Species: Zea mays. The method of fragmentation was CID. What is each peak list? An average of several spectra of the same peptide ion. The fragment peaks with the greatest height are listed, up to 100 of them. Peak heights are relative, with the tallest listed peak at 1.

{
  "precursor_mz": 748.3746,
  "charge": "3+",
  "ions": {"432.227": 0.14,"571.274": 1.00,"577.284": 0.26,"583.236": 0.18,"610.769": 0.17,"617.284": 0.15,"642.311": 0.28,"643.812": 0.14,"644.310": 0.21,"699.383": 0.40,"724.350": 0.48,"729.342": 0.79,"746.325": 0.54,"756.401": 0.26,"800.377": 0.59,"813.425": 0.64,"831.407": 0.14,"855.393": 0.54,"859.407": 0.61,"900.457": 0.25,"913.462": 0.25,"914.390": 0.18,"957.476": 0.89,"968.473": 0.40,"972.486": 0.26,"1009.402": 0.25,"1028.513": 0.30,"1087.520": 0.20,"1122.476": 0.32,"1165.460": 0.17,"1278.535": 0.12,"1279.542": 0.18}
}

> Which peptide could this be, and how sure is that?
#1 PLQDYELLDQAGSGGPGLAWR (almost certain)

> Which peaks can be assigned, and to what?
432.227 = y3, 617.284 = b5, 699.383 = y6, 746.325 = b6, 756.401 = y7, 813.425 = y8, 831.407 = a7, 859.407 = b7, 900.457 = y9, 957.476 = y10, 972.486 = b8, 1028.513 = y11, 1087.520 = b9

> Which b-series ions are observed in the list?
b5, b6, b7, b8 and b9.

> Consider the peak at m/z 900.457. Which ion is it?
It is y9 at m/z 900.457: the last 9 residues (SGGPGLAWR), charge 1+.